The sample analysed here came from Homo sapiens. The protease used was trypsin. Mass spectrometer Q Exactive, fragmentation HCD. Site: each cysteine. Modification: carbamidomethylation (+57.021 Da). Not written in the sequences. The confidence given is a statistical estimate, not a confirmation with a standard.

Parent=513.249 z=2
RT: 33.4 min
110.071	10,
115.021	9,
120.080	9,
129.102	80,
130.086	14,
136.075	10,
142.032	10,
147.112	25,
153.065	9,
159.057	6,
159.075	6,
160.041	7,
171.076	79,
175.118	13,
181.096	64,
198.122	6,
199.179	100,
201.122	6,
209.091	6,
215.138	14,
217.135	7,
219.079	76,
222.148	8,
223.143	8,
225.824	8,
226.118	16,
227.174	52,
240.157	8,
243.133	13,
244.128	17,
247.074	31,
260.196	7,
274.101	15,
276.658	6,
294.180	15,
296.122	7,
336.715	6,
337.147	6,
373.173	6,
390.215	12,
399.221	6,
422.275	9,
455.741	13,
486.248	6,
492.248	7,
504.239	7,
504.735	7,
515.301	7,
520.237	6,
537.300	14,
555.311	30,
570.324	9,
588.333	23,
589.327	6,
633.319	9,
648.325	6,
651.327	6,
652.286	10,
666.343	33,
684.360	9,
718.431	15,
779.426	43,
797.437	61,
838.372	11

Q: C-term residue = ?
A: Lysine (K).

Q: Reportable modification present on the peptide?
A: None to report.

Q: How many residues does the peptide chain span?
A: A total of 8 residues.

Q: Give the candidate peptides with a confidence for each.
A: DMLEDKFK
Probability correct: 0.99

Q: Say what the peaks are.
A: 120.080 immonium F; 129.102 y1-H2O; 130.086 y1-NH3; 147.112 y1; 219.079 a2; 247.074 b2; 294.180 y2; 373.173 EDK internal; 390.215 y6 2+; 422.275 y3; 455.741 y7 2+; 504.239 prec-H2O 2+; 504.735 prec-NH3 2+; 520.237 EDKF internal; 537.300 y4; 666.343 y5; 779.426 y6

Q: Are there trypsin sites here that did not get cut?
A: No cut occurred after K6, so the count is 1.

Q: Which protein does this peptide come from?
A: Bromodomain-containing protein 7 (BRD7, Q9NPI1), residues 300 to 307.